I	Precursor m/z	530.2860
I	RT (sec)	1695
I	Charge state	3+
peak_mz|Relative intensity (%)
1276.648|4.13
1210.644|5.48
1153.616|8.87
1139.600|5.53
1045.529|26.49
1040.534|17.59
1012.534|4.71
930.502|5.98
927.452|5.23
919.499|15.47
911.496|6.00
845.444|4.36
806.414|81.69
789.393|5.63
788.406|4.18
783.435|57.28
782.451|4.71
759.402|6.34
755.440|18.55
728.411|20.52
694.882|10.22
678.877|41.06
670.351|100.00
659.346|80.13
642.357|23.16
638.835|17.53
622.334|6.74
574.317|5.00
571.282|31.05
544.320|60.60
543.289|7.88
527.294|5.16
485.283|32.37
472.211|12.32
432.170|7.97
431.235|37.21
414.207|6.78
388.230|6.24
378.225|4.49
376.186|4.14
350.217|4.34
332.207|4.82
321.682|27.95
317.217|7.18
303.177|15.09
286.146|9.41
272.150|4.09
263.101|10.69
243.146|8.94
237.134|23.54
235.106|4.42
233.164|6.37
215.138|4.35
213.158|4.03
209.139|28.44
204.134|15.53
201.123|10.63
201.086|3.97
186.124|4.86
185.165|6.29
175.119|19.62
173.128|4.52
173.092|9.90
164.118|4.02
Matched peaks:
- y1, 175.119
- y2, 303.177
- y3, 431.235
- y4, 544.320
- y5, 659.346
- y6, 806.414
- y7, 919.499
- y11²⁺, 694.882
- y12²⁺, 759.402
- b2, 201.086
- b4, 472.211
- b5, 571.282
- b5²⁺, 286.146
- b6, 670.351
- b7, 783.435
- b8, 930.502
- b9, 1045.529
- y3-NH3, 414.207
- y4-NH3, 527.294
- y6-H2O, 788.406
- y6-NH3, 789.393
- a2, 173.092
- a5, 543.289
- a6, 642.357
- a7, 755.440
- internal VI-CO, 185.165
- internal VI, 213.158
- internal FD-CO, 235.106
- internal FD, 263.101
- internal IFD, 376.186
Peptide: AEDRVVIFDLQQR
Certainty: very high, 99%
Elemental formula: C69H113N21O22
Monoisotopic mass: 1587.8369 Da
Precursor error: -0.5 ppm
Explained intensity: 65%
Observed mass: 1587.836 Da

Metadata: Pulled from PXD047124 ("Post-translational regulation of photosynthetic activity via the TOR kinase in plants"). Taxonomy: Nicotiana benthamiana. Proteins were proteolysed with trypsin. Mass spectrometer Q Exactive, fragmentation HCD.